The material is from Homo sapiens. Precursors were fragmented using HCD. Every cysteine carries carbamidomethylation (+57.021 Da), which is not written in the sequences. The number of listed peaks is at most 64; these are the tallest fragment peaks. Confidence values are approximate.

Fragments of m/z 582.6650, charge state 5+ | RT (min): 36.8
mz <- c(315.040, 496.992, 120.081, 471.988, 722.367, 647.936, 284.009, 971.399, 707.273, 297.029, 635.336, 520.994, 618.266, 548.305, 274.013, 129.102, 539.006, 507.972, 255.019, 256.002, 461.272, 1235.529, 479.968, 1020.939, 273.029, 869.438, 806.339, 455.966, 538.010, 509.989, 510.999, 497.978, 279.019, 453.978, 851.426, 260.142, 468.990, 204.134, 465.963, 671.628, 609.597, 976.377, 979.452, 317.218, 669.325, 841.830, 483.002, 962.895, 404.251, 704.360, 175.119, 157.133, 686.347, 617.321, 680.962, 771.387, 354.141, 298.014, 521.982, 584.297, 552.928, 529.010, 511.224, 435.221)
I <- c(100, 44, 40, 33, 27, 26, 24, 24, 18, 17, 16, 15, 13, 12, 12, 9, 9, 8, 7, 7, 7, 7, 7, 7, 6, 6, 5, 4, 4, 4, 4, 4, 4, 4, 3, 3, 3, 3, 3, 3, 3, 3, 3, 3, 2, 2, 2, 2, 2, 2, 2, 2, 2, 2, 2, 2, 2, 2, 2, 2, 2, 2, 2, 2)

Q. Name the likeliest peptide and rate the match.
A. MKEEMKEDVDPHNGADDVFSSSGSLGK (99%)

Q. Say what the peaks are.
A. 120.08 [imm. F], 722.37 [y8], 647.94 [b17+++], 971.40 [b17++], 635.34 [y7], 618.27 [b10++], 548.31 [y6], 129.10 [y1-H2O], 461.27 [y5], 1235.53 [b10], 1020.94 [b18++], 869.44 [y9], 851.43 [y9-H2O], 260.14 [b2], 204.13 [y2], 609.60 [b16+++], 317.22 [y3], 962.90 [b17-NH3++], 404.25 [y4], 704.36 [y8-H2O], 617.32 [y7-H2O], 680.96 [b18+++], 511.22 [b8++], 435.22 [y9++]